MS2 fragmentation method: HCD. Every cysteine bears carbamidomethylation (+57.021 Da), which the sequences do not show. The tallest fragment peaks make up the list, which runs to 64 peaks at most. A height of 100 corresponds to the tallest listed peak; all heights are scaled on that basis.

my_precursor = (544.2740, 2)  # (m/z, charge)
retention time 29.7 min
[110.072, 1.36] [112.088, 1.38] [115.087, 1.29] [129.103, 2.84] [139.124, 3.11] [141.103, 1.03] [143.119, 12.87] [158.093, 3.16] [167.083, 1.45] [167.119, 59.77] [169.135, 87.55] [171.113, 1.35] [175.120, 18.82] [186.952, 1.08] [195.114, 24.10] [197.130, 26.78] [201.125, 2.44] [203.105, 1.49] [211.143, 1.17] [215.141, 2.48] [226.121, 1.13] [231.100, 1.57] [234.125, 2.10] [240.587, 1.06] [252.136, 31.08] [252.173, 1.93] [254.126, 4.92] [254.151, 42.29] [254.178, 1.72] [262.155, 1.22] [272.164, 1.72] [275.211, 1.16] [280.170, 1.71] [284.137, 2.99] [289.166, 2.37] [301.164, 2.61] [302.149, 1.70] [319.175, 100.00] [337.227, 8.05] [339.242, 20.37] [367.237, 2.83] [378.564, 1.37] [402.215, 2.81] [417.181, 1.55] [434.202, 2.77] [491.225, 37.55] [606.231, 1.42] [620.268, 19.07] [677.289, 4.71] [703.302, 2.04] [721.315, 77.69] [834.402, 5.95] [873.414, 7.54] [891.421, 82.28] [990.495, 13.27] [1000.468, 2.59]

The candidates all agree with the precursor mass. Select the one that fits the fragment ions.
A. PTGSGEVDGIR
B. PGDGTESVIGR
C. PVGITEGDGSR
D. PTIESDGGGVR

C, that is, PVGITEGDGSR.

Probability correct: 0.99
Assigned peaks: 319.175 (y3) | 169.135 (a2) | 891.421 (y9) | 721.315 (y7) | 254.151 (b3) | 491.225 (y5) | 197.130 (b2) | 339.242 (a4) | 620.268 (y6) | 175.120 (y1) | 990.495 (y10) | 143.119 (int. GI-CO) | 873.414 (y9-H2O) | 834.402 (y8) | 158.093 (y1-NH3) | 367.237 (b4) | 434.202 (y4) | 301.164 (y3-H2O) | 215.141 (int. IT) | 703.302 (y7-H2O) | 272.164 (int. GIT) | 302.149 (y3-NH3) | 231.100 (int. TE) | 203.105 (int. TE-CO) | 112.088 (imm(R-NH3)) | 171.113 (int. GI) | 262.155 (y2)